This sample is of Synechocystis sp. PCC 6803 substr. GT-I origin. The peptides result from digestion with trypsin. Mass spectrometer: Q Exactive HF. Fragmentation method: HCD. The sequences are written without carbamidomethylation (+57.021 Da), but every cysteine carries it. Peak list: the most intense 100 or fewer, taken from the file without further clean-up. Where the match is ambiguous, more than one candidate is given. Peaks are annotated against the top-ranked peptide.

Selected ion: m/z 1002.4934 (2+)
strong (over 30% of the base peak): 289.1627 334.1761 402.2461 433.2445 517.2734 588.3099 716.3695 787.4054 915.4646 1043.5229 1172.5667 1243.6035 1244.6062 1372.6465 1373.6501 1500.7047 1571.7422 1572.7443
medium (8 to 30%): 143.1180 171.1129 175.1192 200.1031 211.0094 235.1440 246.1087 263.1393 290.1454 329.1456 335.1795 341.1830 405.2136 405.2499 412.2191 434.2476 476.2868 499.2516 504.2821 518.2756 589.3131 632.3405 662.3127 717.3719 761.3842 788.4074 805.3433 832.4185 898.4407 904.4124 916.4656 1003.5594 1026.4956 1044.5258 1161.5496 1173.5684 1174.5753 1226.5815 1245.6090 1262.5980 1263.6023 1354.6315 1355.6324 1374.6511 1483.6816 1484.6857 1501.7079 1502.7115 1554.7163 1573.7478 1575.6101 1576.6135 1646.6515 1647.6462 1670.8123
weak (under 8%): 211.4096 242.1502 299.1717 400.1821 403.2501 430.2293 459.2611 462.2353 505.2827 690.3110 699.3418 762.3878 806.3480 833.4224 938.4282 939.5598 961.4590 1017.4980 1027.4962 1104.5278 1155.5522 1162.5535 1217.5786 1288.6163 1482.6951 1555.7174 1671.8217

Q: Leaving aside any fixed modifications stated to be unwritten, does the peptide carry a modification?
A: Modifications to report: none.

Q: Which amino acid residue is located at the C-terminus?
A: Arginine, written R.

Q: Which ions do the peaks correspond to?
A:
| m/z | ion |
|---|---|
| 175.1192 | y1 |
| 289.1627 | y2 |
| 402.2461 | y3 |
| 517.2734 | y4 |
| 588.3099 | y5 |
| 716.3695 | y6 |
| 787.4054 | y7 |
| 915.4646 | y8 |
| 1043.5229 | y9 |
| 1172.5667 | y10 |
| 1243.6035 | y11 |
| 1372.6465 | y12 |
| 1500.7047 | y13 |
| 1571.7422 | y14 |
| 1670.8123 | y15 |
| 171.1129 | b2 |
| 334.1761 | b3 |
| 433.2445 | b4 |
| 504.2821 | b5 |
| 632.3405 | b6 |
| 761.3842 | b7 |
| 832.4185 | b8 |
| 961.4590 | b9 |
| 1217.5786 | b11 |
| 1288.6163 | b12 |
| 699.3418 | y6-NH3 |
| 898.4407 | y8-NH3 |
| 1026.4956 | y9-NH3 |
| 1226.5815 | y11-NH3 |
| 1354.6315 | y12-H2O |
| 1482.6951 | y13-H2O |
| 1483.6816 | y13-NH3 |
| 1554.7163 | y14-NH3 |
| 143.1180 | a2 |
| 405.2499 | a4 |
| 476.2868 | a5 |
| 200.1031 | int(AQ) |
| 235.1440 | int(VY-CO) |
| 263.1393 | int(VY) |
| 299.1717 | int(VAQ) |
| 329.1456 | int(AQE) |
| 400.1821 | int(AQEA) |
| 462.2353 | int(YVAQ) |
| 335.1795 | b3 isotope |
| 403.2501 | y3 isotope |
| 434.2476 | b4 isotope |
| 505.2827 | b5 isotope |
| 518.2756 | y4 isotope |
| 589.3131 | y5 isotope |
| 717.3719 | y6 isotope |
| 762.3878 | b7 isotope |
| 788.4074 | y7 isotope |
| 833.4224 | b8 isotope |
| 916.4656 | y8 isotope |
| 1027.4962 | y9-NH3 isotope |
| 1044.5258 | y9 isotope |
| 1173.5684 | y10 isotope |
| 1174.5753 | y10 2nd isotope |
| 1244.6062 | y11 isotope |
| 1245.6090 | y11 2nd isotope |
| 1355.6324 | y12-H2O isotope |
| 1373.6501 | y12 isotope |
| 1374.6511 | y12 2nd isotope |
| 1484.6857 | y13-NH3 isotope |
| 1501.7079 | y13 isotope |
| 1502.7115 | y13 2nd isotope |
| 1555.7174 | y14-NH3 isotope |
| 1572.7443 | y14 isotope |
| 1573.7478 | y14 2nd isotope |
| 1671.8217 | y15 isotope |

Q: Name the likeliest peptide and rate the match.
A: AVYVAQEAEQQAQADINR, 99%

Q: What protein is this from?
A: Prohibitin (phb, P72754), residues 200 to 217.

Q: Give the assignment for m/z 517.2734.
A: What appears at m/z 517.2734 is y4, namely the last 4 residues (DINR), charge 1+.

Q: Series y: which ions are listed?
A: y1, y2, y3, y4, y5, y6, y7, y8, y9, y10, y11, y12, y13, y14 and y15.